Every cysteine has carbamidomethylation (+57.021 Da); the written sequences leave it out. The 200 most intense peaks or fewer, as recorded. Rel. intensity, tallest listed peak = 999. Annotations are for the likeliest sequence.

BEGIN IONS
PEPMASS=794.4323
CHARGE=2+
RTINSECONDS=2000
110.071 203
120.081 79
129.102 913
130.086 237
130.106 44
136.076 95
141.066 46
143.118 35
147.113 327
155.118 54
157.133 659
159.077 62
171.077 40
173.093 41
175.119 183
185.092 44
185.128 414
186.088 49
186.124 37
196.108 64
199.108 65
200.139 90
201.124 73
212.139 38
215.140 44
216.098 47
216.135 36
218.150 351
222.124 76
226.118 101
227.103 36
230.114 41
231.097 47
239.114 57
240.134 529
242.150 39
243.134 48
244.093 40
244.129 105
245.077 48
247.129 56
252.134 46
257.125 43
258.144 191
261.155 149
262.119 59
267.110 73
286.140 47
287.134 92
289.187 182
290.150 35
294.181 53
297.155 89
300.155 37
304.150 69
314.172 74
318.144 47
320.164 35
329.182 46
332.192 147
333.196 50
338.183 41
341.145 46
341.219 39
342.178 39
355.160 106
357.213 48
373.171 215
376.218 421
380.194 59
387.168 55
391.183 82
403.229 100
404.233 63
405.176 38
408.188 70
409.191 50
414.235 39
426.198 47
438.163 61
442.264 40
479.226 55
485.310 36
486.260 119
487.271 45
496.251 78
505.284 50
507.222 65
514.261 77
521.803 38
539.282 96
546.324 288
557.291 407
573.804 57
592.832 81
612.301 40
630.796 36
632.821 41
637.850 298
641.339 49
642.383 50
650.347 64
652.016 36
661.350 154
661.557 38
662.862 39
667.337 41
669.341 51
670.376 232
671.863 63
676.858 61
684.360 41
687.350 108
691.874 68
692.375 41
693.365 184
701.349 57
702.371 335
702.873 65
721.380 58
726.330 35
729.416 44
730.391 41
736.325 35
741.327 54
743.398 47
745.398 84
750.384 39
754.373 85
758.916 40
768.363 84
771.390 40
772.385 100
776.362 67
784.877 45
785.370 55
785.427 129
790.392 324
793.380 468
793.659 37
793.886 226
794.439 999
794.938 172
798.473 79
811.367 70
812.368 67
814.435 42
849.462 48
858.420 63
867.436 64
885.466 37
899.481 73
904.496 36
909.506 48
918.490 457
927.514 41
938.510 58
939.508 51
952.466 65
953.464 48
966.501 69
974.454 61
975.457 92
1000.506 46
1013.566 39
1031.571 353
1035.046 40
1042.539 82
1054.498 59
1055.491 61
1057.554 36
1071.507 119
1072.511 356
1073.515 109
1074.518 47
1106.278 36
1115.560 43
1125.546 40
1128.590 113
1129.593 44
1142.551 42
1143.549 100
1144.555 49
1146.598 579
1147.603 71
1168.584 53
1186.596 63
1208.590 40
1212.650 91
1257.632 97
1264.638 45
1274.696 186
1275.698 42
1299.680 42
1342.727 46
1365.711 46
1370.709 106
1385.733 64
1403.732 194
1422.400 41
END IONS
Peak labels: 147.113 = y1+ +K | 218.150 = y2+ +A | 289.187 = y3+ +A | 376.218 = y4+ +S | 546.324 = y6+ +GI | 661.350 = y7+ +D | 790.392 = y8+ +E | 918.490 = y9+ +K | 1031.571 = y10+ +L | 1146.598 = y11+ +N(+0.98) | 573.804 = y11++ | 1274.696 = y12+ +K | 637.850 = y12++ | 1403.732 = y13+ +E | 702.371 = y13++ | 758.916 = y14++ +I | 185.128 = b2+ +AI | 314.172 = b3+ +E | 442.264 = b4+ +K | 557.291 = b5+ +N(+0.98) | 670.376 = b6+ +L | 798.473 = b7+ +K | 927.514 = b8+ +E | 1042.539 = b9+ +D | 1212.650 = b11+ +GI | 1299.680 = b12+ +S | 650.347 = b12++ | 1370.709 = b13+ +A | 721.380 = b14++ +A | 129.102 = y1-H2O+ | 130.086 = y1-NH3+ | 200.139 = y2-H2O+ | 201.124 = y2-NH3+ | 772.385 = y8-H2O+ | 1013.566 = y10-H2O+ | 1128.590 = y11-H2O+ | 1385.733 = y13-H2O+ | 693.365 = y13-H2O++ | 539.282 = b5-H2O+ | 909.506 = b8-H2O+ | 641.339 = b12-H2O++ | 676.858 = b13-H2O++ | 157.133 = a2+ | 642.383 = a6+ | 1342.727 = a13+ | 785.427 = p-H2O++ | 141.066 = int. SA-H2O | 159.077 = int. SA | 215.140 = int. IE-CO | 216.135 = int. KN(+0.98)-CO | 230.114 = int. SAA | 240.134 = int. EK-H2O | 243.134 = int. IE | 244.129 = int. KN(+0.98) | 245.077 = int. ED | 258.144 = int. EK | 286.140 = int. DGI | 329.182 = int. GISA | 355.160 = int. EKN(+0.98)-H2O | 357.213 = int. KN(+0.98)L | 373.171 = int. EKN(+0.98) | 485.310 = int. KN(+0.98)LK | 130.106 = y1-H2O+ isotope | 702.873 = y13++ isotope | 1129.593 = y11-H2O+ isotope | 1147.603 = y11+ isotope | 1275.698 = y12+ isotope
Likeliest peptide: AIEKN(+0.98)LKEDGISAAK (confidence 99%)
PTMs: deamidation on N5
Formula: C68H118N18O25
Error: -0.9 ppm
Intensity explained: 53%
Backbone bonds with an ion: 13 of 14
Precursor neutral mass: 1586.850 Da
Order not shown by the fragments: G10-I11

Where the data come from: This sample is of Homo sapiens origin. Experimental condition: clinical group: histologically normal; time: adult; material: frontal cortex; extract: basic reversed-phase peptide fractionation; method: basic reversed-phase fractionation, LTQ Orbitrap Elite; fraction: 07. The protein sample was treated with trypsin for digestion. The method of fragmentation was HCD.